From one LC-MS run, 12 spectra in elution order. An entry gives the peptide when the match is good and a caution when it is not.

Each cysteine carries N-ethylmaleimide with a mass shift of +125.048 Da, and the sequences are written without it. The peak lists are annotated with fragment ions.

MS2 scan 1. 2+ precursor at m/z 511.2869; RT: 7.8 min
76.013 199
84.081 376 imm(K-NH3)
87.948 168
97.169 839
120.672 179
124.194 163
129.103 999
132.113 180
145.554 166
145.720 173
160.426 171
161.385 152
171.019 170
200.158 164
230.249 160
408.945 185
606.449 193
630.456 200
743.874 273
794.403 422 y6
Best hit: KVEEFLTR
Match probability: 0.60

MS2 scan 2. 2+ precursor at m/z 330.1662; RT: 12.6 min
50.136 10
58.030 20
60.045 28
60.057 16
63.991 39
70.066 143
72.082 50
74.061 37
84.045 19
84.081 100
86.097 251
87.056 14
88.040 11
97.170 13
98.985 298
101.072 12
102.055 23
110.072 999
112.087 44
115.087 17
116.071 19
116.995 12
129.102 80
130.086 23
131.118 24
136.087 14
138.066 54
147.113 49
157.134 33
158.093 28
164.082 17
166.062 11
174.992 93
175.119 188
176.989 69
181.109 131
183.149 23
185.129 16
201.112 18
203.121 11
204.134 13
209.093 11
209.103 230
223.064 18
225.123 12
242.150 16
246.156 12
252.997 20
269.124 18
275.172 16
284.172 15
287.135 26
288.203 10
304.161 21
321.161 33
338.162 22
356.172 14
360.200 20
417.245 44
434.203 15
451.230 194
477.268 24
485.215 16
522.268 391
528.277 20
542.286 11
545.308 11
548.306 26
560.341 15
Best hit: no peptide assigned

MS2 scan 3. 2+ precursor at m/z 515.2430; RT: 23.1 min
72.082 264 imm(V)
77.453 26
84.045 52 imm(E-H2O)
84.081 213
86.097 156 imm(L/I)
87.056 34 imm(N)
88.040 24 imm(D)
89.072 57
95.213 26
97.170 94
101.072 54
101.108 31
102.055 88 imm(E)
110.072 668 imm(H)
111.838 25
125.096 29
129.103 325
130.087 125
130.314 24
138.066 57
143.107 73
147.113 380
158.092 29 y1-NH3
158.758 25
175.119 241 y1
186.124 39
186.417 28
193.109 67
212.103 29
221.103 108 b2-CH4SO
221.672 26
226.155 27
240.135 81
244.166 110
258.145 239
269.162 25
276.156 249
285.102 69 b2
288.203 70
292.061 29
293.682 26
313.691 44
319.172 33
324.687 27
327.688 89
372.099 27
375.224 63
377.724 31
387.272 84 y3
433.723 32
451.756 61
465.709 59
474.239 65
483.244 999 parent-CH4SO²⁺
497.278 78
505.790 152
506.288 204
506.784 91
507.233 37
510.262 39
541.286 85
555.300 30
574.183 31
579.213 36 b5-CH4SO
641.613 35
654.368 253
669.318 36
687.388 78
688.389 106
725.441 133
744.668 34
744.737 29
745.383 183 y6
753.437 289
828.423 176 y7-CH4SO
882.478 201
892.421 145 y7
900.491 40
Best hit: HM[Oxidation]ENDIVR
Match probability: 0.50

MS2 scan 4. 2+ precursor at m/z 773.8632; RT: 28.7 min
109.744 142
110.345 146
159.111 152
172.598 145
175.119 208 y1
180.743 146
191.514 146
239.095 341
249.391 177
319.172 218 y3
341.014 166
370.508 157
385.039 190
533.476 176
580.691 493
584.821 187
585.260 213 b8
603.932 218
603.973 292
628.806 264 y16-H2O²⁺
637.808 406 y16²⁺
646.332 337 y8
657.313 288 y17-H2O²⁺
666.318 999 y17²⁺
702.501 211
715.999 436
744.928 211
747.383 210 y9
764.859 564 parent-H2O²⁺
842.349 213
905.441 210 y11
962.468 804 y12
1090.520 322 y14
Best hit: SGAGPSGAGTGTGAGAAGSR
Match probability: 0.90

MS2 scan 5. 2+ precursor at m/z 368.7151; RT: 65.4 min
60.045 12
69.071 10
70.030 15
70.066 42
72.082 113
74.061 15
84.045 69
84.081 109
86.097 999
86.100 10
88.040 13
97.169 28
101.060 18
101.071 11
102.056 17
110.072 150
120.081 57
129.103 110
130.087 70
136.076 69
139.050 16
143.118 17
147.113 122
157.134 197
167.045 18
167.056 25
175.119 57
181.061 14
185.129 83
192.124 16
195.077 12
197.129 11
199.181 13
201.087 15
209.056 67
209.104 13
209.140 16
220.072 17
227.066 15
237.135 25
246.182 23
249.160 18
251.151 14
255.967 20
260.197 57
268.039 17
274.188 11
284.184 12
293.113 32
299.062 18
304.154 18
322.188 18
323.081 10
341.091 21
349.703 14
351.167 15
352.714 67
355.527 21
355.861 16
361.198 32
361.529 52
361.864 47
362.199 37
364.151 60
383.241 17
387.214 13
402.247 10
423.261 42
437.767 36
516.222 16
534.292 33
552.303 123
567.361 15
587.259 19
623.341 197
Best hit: no confident match

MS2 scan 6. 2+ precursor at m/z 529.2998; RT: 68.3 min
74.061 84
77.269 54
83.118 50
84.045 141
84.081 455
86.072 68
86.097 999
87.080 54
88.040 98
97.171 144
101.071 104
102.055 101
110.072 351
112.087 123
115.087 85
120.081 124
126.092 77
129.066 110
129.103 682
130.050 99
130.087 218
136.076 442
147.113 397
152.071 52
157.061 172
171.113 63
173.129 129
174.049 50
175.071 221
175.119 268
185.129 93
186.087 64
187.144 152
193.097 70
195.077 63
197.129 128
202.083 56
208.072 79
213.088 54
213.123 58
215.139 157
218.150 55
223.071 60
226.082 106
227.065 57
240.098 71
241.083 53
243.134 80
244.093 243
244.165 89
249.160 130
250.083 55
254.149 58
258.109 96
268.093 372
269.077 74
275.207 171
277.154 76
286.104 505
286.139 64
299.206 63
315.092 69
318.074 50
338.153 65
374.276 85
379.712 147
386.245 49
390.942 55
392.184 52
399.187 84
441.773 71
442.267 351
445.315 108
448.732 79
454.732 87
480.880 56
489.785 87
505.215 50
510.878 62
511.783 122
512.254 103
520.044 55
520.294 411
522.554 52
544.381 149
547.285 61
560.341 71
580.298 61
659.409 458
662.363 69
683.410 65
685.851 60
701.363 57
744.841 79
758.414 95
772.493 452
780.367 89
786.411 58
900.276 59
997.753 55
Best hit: no confident match

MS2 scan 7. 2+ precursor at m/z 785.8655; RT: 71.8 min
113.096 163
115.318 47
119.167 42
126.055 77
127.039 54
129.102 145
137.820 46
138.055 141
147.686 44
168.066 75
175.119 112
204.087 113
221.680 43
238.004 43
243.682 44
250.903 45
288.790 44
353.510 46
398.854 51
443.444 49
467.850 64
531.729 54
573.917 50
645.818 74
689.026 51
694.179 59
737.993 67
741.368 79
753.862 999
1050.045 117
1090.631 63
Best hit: no confident match

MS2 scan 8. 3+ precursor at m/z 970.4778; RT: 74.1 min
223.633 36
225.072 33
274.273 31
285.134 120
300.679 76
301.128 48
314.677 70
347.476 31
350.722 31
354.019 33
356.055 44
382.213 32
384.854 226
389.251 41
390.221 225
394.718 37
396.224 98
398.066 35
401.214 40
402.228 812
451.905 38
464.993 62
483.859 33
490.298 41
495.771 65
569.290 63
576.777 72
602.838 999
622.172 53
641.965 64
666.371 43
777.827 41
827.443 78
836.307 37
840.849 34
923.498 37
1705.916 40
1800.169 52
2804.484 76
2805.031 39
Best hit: unassigned

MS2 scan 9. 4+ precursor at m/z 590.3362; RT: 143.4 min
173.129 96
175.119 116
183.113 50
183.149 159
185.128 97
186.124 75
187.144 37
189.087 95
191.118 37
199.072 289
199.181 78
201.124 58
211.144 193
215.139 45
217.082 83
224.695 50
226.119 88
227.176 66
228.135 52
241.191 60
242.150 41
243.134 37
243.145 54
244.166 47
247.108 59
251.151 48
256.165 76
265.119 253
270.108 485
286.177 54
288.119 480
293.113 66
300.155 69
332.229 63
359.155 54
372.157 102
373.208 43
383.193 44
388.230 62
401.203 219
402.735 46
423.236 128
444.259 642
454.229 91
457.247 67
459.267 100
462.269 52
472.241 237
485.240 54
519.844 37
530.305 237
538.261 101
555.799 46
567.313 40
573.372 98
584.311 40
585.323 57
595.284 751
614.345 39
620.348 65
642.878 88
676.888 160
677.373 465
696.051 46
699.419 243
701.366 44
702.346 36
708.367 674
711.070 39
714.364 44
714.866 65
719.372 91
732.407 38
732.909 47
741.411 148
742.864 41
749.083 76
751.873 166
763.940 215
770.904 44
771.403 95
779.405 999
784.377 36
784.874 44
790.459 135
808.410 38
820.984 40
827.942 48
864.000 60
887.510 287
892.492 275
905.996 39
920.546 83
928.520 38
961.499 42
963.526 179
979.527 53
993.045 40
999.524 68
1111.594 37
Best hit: unknown
A peptide near this m/z would explain some peaks: DTALALGDFTR [z=2] - y1 175.119, b2 217.082, b3 288.119, b4 401.203, y3 423.236, b5 472.241, y4 538.261, b6 585.323, y5 595.284, y6 708.367, y7 779.405, y8 892.492, y9 963.526

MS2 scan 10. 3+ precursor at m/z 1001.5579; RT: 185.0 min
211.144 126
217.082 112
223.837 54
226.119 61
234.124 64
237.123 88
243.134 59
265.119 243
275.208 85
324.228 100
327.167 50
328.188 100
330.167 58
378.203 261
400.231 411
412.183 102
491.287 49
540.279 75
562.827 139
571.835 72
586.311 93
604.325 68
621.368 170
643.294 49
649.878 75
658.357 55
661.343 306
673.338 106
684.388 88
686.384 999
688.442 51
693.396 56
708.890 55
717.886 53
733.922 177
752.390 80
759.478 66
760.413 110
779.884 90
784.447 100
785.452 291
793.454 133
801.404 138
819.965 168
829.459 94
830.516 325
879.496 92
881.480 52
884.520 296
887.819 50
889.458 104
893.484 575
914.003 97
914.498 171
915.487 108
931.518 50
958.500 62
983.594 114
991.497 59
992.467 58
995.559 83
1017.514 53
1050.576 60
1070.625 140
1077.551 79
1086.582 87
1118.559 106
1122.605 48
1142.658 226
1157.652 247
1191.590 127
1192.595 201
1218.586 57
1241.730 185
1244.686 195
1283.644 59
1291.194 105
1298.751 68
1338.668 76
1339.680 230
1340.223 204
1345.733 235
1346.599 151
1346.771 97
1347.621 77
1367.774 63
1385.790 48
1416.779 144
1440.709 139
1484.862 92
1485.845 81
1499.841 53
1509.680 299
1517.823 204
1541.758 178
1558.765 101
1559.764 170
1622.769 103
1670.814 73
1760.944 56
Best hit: unassigned
A peptide near this m/z would explain some peaks: LPLPPGLAAPGSAVGSVTATSSSVVVPGAADKK [z=3] - b2 211.144, y2 275.208, b3 324.228, y7 686.384, b7 688.442, b8 759.478, y8 785.452, b9 830.516, y9 884.520, y10 983.594, y11 1070.625, b13 1142.658, y12 1157.652, b14 1241.730, y13 1244.686, b15 1298.751, y14 1345.733, y16 1517.823, y19 1760.944

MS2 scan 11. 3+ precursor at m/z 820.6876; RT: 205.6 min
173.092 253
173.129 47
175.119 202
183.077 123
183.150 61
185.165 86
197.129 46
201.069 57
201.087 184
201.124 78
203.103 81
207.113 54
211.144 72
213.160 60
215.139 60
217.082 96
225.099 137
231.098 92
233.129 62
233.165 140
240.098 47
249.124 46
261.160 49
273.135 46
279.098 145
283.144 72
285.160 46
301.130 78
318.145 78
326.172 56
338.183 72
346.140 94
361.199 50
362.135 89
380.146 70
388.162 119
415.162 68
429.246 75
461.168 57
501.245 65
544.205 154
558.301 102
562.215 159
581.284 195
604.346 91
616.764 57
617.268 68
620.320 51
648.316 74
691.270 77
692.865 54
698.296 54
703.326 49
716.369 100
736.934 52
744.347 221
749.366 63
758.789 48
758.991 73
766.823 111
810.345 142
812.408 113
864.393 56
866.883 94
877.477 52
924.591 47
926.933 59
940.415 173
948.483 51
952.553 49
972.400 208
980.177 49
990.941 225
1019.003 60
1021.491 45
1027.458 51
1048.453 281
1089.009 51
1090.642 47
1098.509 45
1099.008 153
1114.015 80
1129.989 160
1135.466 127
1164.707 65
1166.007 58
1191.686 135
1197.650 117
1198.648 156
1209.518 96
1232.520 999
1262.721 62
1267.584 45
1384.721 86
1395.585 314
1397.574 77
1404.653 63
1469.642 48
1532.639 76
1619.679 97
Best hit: unknown

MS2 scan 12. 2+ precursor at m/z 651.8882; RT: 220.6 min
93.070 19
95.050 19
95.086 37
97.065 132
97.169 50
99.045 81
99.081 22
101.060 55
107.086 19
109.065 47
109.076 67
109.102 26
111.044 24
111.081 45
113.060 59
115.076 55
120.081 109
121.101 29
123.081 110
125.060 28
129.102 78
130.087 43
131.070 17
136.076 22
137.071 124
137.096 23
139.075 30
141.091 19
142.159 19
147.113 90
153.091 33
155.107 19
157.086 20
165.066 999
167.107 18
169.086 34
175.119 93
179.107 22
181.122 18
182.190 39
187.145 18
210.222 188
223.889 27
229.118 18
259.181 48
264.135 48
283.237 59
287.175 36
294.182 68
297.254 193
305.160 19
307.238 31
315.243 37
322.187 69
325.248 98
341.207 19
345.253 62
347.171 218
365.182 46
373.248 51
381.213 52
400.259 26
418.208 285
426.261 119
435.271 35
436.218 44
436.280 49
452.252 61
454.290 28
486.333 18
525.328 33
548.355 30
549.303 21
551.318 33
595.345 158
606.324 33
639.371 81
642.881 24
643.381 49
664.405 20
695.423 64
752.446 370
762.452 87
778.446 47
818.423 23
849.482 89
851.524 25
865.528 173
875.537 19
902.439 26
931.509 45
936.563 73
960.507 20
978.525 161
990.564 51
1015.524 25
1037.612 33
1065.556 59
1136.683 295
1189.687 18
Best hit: no reliable match

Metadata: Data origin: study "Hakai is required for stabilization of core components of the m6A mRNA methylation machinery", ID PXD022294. The sample comes from Drosophila melanogaster. Recorded for this sample: strain: S2R+; material: cells; genotype: control knockdown (lacZ dsRNA). Protease: trypsin. The fragmentation method was HCD, and the measurements were made on Q Exactive Plus.